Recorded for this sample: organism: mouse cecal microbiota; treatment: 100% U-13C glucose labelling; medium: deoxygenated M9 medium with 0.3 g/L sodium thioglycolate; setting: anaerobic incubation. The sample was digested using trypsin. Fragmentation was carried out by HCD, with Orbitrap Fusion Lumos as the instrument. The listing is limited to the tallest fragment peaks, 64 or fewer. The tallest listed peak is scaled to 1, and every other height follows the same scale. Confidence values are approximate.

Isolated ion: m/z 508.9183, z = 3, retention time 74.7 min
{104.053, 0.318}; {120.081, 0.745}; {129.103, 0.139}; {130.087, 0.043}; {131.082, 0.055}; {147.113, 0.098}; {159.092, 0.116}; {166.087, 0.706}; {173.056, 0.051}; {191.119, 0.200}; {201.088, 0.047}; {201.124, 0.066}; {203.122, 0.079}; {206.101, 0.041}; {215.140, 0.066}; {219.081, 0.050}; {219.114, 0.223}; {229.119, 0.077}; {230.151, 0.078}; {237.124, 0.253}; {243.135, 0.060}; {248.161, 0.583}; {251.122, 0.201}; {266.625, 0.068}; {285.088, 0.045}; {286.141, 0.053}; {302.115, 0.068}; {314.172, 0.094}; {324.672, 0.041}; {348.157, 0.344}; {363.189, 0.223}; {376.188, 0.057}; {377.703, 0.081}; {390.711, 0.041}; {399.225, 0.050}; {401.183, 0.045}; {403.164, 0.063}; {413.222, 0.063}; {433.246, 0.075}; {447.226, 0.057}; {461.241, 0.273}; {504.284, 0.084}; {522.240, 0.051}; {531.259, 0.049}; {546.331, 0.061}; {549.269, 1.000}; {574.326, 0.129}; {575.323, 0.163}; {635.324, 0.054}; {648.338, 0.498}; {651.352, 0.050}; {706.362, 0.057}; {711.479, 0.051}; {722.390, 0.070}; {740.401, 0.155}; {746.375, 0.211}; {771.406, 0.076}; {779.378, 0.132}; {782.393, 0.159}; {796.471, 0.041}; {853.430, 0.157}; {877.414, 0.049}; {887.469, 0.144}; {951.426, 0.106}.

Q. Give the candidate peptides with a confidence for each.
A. FAELLGDMVWDTK (0.99)

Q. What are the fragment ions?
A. 104.053 (imm M); 120.081 (imm F); 129.103 (y1-H2O); 130.087 (y1-NH3); 147.113 (y1); 159.092 (imm W); 173.056 (int GD); 191.119 (a2); 201.088 (int AE); 215.140 (int EL-CO); 219.114 (b2); 230.151 (y2-H2O); 243.135 (int EL); 248.161 (y2); 266.625 (y4-NH3++); 286.141 (int LGD); 302.115 (int WD); 314.172 (int AEL); 324.672 (y5++); 348.157 (b3); 363.189 (y3); 399.225 (int LLGD); 401.183 (int VWD); 403.164 (int WDT); 433.246 (a4); 461.241 (b4); 531.259 (y4-H2O); 546.331 (a5); 549.269 (y4); 574.326 (b5); 648.338 (y5); 746.375 (b7); 779.378 (y6); 877.414 (b8); 951.426 (y8)

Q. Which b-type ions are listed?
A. b2, b3, b4, b5, b7 and b8.

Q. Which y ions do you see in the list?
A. y1, y2, y3, y4, y5, y6 and y8.